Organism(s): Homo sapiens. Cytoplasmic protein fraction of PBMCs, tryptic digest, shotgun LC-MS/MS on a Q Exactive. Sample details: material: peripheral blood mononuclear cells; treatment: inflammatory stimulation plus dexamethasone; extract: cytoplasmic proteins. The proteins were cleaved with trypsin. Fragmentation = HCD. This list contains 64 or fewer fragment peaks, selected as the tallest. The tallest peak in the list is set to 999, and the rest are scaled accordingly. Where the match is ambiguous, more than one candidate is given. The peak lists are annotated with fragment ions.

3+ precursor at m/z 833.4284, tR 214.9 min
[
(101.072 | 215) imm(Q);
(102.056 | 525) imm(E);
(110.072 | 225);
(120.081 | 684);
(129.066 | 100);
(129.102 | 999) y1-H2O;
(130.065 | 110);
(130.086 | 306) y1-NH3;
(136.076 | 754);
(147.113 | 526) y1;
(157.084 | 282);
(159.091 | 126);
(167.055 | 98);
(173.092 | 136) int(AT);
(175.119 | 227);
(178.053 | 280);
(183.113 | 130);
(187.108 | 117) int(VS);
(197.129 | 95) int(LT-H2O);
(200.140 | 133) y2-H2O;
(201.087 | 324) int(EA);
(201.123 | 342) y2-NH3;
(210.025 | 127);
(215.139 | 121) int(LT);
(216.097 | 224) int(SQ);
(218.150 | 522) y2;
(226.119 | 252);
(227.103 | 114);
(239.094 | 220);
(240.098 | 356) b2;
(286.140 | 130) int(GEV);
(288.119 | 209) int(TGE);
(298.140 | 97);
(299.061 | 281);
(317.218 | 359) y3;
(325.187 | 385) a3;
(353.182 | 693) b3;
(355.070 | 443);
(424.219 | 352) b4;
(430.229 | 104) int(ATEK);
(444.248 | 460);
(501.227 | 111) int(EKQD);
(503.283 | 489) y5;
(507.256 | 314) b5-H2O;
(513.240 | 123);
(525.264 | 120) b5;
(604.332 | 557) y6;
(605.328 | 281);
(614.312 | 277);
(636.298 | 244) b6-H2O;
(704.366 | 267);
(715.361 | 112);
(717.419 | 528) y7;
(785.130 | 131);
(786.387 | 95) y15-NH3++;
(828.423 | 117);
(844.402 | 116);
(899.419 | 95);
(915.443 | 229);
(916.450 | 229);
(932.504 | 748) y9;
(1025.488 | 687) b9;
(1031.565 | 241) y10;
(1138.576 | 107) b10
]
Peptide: (-17.03)-QQIATEKQDLEAEVSQLTGEVAK
How sure: 99%
Precursor error: +3.4 ppm
From protein: Protein diaphanous homolog 1 (DIAPH1, O60610)
Protein positions: 528-550
Order not fixed by the main ion series: Q1-Q2, E6-D9, E11-E13, S15-Q16, G19-E20